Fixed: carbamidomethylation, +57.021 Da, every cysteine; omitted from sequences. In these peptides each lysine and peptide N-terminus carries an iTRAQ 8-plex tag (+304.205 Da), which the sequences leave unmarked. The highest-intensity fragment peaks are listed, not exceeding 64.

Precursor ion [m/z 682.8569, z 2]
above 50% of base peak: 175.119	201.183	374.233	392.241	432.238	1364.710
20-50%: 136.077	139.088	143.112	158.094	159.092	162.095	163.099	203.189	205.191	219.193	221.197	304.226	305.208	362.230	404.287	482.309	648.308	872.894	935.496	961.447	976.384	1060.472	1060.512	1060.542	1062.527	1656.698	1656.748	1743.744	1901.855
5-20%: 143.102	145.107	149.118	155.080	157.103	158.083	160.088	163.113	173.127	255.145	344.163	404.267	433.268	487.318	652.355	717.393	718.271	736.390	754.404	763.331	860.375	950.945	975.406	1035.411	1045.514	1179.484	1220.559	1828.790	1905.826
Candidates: {"VTPDTDWAR": "99%"}
Mods: only the fixed ones
Formula: C53[13C]7H93N16[15N]O19
Calculated mass: 1363.7039 Da
Error: -3.4 ppm
Explained intensity: 26%
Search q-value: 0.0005
Protein: ATP-citrate synthase (ACLY, A0ABI8A244)
Location: 48-56
Species: Felis catus
Neutral mass: 1363.699 Da
Order not shown by the fragments: T5-D6, W7-A8
Matched peaks: y1 175.119 | y3 432.238 | y5 648.308 | y6 763.331 | y7 860.375 | y8 961.447 | b1 404.287 | y1-17 158.094 | b2-18 487.318 | precursor 1364.710 | immonium W 159.092

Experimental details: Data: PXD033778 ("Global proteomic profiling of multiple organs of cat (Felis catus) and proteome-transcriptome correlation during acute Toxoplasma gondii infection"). Source organism: Felis catus. Sample details: time: 7 days post-infection. Proteins were digested with trypsin. Instrument = TripleTOF 5600.